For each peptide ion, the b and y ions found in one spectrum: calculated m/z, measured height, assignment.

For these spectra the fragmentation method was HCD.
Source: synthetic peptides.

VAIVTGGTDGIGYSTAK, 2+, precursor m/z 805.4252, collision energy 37
171.113|100 <b2>
284.197|92 <b3>
626.314|80 <y6>
796.420|49 <y8>
406.230|46 <y4>
1227.585|36 <y13>
1126.537|31 <y12>
569.293|22 <y5>
319.198|17 <y3>
218.150|15 <y2>
911.447|14 <y9>
1069.516|13 <y11>
147.113|12 <y1>
739.398|12 <y7>
1326.654|11 <y14>
1012.495|7 <y10>
383.265|6 <b4>
614.296|2 <y13++>
484.313|1 <b5>

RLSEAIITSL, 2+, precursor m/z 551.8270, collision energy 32
670.388|100 <b6>
219.134|70 <y2>
132.102|64 <y1>
783.472|64 <b7>
557.304|36 <b5>
884.520|28 <b8>
971.552|16 <b9>
320.182|10 <y3>
486.267|10 <b4>
442.764|9 <b8++>
335.698|4 <b6++>

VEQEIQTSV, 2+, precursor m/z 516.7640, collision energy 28
205.118|100 <y2>
486.219|62 <b4>
599.304|55 <b5>
229.118|51 <b2>
118.086|42 <y1>
306.166|38 <y3>
727.362|28 <b6>
434.225|26 <y4>
357.177|25 <b3>
828.410|16 <b7>
915.442|8 <b8>
804.410|5 <y7>
547.309|3 <y5>